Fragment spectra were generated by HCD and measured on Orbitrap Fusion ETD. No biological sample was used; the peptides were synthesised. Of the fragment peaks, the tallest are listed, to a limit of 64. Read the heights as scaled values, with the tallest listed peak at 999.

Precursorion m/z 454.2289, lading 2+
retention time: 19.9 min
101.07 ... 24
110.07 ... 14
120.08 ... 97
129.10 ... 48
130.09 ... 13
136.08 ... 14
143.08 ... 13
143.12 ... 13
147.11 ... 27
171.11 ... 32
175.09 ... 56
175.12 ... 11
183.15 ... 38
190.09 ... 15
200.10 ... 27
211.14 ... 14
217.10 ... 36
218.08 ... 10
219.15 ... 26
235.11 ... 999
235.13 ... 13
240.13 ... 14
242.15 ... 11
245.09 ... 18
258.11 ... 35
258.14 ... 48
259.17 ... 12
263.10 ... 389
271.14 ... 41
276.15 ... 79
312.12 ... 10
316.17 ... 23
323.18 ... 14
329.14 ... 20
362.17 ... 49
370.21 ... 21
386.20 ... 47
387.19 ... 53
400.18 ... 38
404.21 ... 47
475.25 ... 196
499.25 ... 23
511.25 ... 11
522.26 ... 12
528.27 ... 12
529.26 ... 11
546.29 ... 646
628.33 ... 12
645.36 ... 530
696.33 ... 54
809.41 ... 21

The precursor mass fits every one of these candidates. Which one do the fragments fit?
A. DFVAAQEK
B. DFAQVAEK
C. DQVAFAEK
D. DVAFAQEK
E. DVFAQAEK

Choose A, DFVAAQEK. Matched fragment ions of the b and y series: 9 for A, 5 for B, 2 for C, 4 for D and 5 for E.

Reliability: 99%
Assigned peaks: 101.07 is imm(Q), 120.08 is imm(F), 129.10 is y1-H2O, 130.09 is y1-NH3, 143.08 is AA internal, 143.12 is VA-CO internal, 147.11 is y1, 171.11 is VA internal, 200.10 is AQ internal, 235.11 is a2, 242.15 is VAA internal, 245.09 is b2-H2O, 258.11 is QE internal, 258.14 is y2-H2O, 263.10 is b2, 271.14 is AAQ internal, 276.15 is y2, 323.18 is y6 2+, 329.14 is AQE internal, 362.17 is b3, 370.21 is VAAQ internal, 386.20 is y3-H2O, 387.19 is y3-NH3, 400.18 is AAQE internal, 404.21 is y3, 475.25 is y4, 528.27 is y5-H2O, 529.26 is y5-NH3, 546.29 is y5, 628.33 is y6-NH3, 645.36 is y6